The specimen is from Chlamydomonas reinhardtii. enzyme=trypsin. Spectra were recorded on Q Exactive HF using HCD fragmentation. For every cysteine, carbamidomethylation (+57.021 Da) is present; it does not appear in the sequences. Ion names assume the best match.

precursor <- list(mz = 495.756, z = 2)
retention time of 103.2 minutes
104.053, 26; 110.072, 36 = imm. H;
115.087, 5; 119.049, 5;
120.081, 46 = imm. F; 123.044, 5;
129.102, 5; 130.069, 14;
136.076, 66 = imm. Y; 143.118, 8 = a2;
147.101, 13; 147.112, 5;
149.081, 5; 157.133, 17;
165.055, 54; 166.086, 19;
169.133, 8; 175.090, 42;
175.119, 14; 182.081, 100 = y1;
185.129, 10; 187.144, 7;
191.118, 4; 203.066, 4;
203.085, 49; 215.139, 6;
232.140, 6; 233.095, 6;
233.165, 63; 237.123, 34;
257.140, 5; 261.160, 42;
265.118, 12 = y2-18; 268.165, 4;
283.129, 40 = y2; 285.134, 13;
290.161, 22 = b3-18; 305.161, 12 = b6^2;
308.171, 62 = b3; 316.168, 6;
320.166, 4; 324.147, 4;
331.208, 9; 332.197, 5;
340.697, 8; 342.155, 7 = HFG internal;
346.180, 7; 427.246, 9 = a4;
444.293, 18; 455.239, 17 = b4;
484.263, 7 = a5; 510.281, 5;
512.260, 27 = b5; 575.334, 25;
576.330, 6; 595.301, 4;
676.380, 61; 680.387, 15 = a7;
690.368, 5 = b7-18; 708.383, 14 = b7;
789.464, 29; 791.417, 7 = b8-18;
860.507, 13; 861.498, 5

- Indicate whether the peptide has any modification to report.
  No, nothing to report.

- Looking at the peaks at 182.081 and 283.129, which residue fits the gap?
  Measured gap 101.048 versus residue mass 101.048: a match to threonine (T).

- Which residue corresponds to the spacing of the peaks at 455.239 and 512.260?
  Peak-to-peak difference 57.021; matches glycine (G), residue mass 57.021.

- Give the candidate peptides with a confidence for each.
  {"GIHFGPVTY": "99%"}

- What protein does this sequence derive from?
  Uncharacterized protein (CHLRE_01g025400v5, A0A2K3E6E5), residues 3017 to 3025.

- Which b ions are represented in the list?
  b3, b4, b5, b6 and b7.

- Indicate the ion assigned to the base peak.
  Ion y1 is the peak at m/z 182.081: the last residue (Y), charge 1+.